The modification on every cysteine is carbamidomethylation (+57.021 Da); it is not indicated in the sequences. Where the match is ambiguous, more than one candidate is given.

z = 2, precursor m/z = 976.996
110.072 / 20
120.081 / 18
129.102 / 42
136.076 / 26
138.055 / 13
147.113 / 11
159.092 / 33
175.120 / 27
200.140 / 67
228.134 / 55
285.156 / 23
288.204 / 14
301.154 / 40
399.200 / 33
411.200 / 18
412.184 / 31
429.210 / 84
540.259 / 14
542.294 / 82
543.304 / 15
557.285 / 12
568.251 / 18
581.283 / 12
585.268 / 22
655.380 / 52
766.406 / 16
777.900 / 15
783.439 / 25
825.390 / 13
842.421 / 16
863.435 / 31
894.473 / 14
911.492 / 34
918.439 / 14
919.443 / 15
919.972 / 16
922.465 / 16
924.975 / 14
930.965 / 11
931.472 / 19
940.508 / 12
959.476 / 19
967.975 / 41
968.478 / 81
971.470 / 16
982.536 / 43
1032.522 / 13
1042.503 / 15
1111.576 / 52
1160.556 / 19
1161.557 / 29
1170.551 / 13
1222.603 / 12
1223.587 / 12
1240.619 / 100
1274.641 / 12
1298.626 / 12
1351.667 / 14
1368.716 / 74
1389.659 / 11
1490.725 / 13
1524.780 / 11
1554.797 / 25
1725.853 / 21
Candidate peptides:
1. NLGNWKEEAQQLLQN[Ammonia-loss]GK - 70%
Neutral mass: 1951.977 Da
What each peak is:
| m/z | ion |
|---|---|
| 147.113 | y1 |
| 301.154 | y3 |
| 429.210 | y4 |
| 542.294 | y5 |
| 655.380 | y6 |
| 783.439 | y7 |
| 911.492 | y8 |
| 982.536 | y9 |
| 1111.576 | y10 |
| 1240.619 | y11 |
| 1368.716 | y12 |
| 1554.797 | y13 |
| 777.900 | y13++ |
| 1725.853 | y15 |
| 863.435 | y15++ |
| 919.972 | y16++ |
| 228.134 | b2 |
| 285.156 | b3 |
| 399.200 | b4 |
| 842.421 | b7 |
| 971.470 | b8 |
| 1042.503 | b9 |
| 1170.551 | b10 |
| 1298.626 | b11 |
| 1524.780 | b13 |
| 129.102 | y1-H2O |
| 411.200 | y4-H2O |
| 412.184 | y4-NH3 |
| 766.406 | y7-NH3 |
| 894.473 | y8-NH3 |
| 1222.603 | y11-H2O |
| 1223.587 | y11-NH3 |
| 568.251 | b5-NH3 |
| 825.390 | b7-NH3 |
| 200.140 | a2 |
| 968.478 | p-NH3++ |
| 159.092 | imm(W) |

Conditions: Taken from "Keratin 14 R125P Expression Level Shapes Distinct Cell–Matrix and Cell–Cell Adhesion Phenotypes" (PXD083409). The material is from Homo sapiens. Sample details: material: integrin adhesion complexes from keratinocytes; time: 72 h culture; extract: DTBP-crosslinked integrin adhesion complex isolation, in-gel trypsin digestion. The protease here was trypsin. Data were collected on Q Exactive HF.